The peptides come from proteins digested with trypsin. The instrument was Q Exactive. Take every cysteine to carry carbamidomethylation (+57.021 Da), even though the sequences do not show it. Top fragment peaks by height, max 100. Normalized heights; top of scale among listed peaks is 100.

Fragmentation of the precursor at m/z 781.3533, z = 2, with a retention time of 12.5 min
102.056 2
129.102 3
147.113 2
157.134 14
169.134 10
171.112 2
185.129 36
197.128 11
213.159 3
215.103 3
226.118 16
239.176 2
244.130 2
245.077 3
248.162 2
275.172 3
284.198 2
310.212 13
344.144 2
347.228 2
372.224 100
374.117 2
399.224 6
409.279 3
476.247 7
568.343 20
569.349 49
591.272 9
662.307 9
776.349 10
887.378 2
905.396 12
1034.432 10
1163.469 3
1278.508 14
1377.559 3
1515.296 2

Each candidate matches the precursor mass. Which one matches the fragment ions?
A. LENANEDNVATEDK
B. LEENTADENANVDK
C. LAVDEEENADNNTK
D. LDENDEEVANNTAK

C.

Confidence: 99%
Peak labels: b2 185.129, y11 1278.508, a2 157.134, y8 905.396, y7 776.349, y9 1034.432, y6 662.307, y5 591.272, y4 476.247, b4 399.224, y10 1163.469, y12 1377.559, y1-H2O 129.102, b3 284.198, imm. E 102.056, int VDE 344.144, y1 147.113, y2 248.162, y8-H2O 887.378, int DEE 374.117